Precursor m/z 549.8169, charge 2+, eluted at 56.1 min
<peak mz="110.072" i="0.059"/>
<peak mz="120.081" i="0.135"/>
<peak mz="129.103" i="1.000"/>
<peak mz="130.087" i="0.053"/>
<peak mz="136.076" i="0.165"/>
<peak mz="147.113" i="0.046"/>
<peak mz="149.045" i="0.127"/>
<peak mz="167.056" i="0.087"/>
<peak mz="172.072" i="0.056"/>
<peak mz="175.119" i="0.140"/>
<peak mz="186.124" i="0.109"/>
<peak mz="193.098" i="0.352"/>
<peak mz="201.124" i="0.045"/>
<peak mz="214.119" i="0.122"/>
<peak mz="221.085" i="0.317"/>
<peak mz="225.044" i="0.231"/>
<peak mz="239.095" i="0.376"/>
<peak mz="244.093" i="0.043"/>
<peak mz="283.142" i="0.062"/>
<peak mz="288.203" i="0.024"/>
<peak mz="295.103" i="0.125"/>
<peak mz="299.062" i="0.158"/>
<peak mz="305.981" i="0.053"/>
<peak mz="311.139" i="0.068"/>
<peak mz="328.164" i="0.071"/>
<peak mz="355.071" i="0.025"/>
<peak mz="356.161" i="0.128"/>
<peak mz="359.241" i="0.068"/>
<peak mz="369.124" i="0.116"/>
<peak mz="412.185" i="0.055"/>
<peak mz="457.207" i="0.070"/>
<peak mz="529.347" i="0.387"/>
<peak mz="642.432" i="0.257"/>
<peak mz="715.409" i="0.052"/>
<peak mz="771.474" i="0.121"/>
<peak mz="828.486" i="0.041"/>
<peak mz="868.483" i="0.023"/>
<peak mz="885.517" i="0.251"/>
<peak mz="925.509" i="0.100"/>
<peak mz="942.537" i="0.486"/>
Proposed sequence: (cam)-VGNEIGIAIR
Estimated probability: 0.80
Close rivals: something unlisted, 0.20
Fragment assignments:
a(1): 129.103
y(9): 942.537
y(5): 529.347
y(6): 642.432
y(8): 885.517
y(1): 175.119
b(2): 214.119
y(7): 771.474
a(2): 186.124
y(9)-17: 925.509
b(3): 328.164
b(4): 457.207
b(3)-17: 311.139
y(3): 359.241
internal GN: 172.072
internal NE: 244.093
y(2): 288.203
y(8)-17: 868.483

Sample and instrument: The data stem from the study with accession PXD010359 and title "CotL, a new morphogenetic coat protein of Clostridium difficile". The sample was sourced from Clostridioides difficile 630. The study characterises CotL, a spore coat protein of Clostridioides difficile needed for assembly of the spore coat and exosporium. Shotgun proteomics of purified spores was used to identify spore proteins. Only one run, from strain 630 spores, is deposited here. Conditions of this sample: strain: 630; material: spores; extract: total spore proteins, urea 8 M. Protease: trypsin. How were the spectra acquired? On Q Exactive HF, using HCD.